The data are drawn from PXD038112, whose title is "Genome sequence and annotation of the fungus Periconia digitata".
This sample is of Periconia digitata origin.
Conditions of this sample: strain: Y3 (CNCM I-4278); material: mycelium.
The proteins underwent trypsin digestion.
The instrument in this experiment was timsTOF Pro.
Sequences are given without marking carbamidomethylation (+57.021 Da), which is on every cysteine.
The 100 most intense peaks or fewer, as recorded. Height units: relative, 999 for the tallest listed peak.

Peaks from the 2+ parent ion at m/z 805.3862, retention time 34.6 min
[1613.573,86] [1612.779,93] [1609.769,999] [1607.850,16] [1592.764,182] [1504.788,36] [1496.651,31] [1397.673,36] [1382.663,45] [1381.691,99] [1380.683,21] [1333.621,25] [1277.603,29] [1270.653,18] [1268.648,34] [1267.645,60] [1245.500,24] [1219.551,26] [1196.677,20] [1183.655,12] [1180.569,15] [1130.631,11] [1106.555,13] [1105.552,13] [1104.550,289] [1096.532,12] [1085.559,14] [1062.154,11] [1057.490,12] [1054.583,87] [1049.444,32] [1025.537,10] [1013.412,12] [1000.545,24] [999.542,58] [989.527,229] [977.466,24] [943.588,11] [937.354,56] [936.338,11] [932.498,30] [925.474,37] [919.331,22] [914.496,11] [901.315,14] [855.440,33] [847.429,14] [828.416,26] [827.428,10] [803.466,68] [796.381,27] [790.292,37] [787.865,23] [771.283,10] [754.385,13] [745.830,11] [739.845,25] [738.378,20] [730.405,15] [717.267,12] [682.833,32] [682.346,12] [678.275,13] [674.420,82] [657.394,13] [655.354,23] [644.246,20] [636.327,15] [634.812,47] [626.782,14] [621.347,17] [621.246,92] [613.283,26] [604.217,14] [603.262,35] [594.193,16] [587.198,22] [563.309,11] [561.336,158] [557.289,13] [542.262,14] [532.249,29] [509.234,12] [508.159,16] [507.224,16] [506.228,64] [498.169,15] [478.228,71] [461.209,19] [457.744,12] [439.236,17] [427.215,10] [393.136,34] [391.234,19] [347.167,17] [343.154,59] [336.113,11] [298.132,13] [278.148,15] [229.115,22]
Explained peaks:
m/z 278.148: y2
m/z 391.234: y3
m/z 561.336: y5
m/z 674.420: y6
m/z 803.466: y7
m/z 932.498: y8
m/z 989.527: y9
m/z 1104.550: y10
m/z 1267.645: y11
m/z 1381.691: y12
m/z 229.115: b2
m/z 343.154: b3
m/z 506.228: b4
m/z 621.246: b5
m/z 678.275: b6
m/z 936.338: b8
m/z 1049.444: b9
m/z 1219.551: b11
m/z 657.394: y6-NH3
m/z 914.496: y8-H2O
m/z 457.744: y8-H2O++
m/z 682.833: y12-NH3++
m/z 739.845: y13-H2O++
m/z 604.217: b5-NH3
m/z 790.292: b7-NH3
m/z 919.331: b8-NH3
m/z 478.228: a4
m/z 796.381: parent-H2O++
m/z 1609.769: parent
m/z 393.136: internal DNY
m/z 1105.552: y10 iso1
m/z 1106.555: y10 iso2
m/z 1268.648: y11 iso1
Candidate peptides:
1. IDNYDGEELGLLMK, very strong
Modifications: none | Formula: C70H112N16O25S | Calculated monoisotopic mass: 1608.7705 Da | Mass error: -7.9 ppm | Share of listed intensity explained: 61% | Bonds covered: 10 of 13 | Source protein: glycine--tRNA ligase (PDIGIT_LOCUS6980, A0A9W4UGK9) | Protein's organism: Periconia digitata